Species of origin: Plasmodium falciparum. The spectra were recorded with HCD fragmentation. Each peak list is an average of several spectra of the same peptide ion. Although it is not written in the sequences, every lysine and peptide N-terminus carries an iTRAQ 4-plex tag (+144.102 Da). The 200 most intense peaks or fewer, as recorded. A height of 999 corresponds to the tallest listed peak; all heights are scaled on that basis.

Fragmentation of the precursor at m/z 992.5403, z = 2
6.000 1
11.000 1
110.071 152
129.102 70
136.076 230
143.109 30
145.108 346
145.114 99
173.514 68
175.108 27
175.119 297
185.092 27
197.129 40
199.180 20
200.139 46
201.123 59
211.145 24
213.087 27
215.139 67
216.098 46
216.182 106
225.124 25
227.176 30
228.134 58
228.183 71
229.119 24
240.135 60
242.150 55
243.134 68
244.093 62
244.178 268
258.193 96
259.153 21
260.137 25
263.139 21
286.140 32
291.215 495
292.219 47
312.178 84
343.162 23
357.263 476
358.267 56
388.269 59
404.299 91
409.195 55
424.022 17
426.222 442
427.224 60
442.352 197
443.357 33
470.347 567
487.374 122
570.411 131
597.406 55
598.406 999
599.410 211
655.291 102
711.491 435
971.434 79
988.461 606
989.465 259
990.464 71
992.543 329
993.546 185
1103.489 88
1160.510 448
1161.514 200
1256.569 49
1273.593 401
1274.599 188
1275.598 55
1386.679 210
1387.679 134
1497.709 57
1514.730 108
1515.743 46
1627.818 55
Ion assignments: 110.071: H immonium | 136.076: Y immonium | 145.108: intact tag | 175.119: y1 | 199.180: int(LL-CO) | 200.139: int(IN-CO) | 216.182: a1 | 227.176: int(LL) | 228.134: int(IN) | 242.150: int(LQ) | 244.178: b1 | 286.140: int(LGD) | 312.178: y2 | 343.162: int(IND) | 357.263: b2 | 358.267: b2 13C | 409.195: y3-NH3 | 426.222: y3 | 427.224: y3 13C | 442.352: a3 | 443.357: a3 13C | 470.347: b3 | 570.411: a4 | 598.406: b4 | 599.410: b4 13C | 655.291: y5 | 711.491: b5 | 971.434: y8-NH3 | 988.461: y8 | 989.465: y8 13C | 990.464: y8 13C2 | 992.543: prec(2+) | 1103.489: y9 | 1160.510: y10 | 1161.514: y10 13C | 1256.569: y11-NH3 | 1273.593: y11 | 1274.599: y11 13C | 1275.598: y11 13C2 | 1386.679: y12 | 1387.679: y12 13C | 1497.709: y13-NH3 | 1514.730: y13 | 1515.743: y13 13C | 1627.818: y14
Shortlist:
#1 VLLQILGDGYINDNHR (0.99)
Formula: C85[13C]3H142N25[15N]O26 | Cleavages seen: 12 of 15 | Stretches of unproven order: G9-I11, N12-D13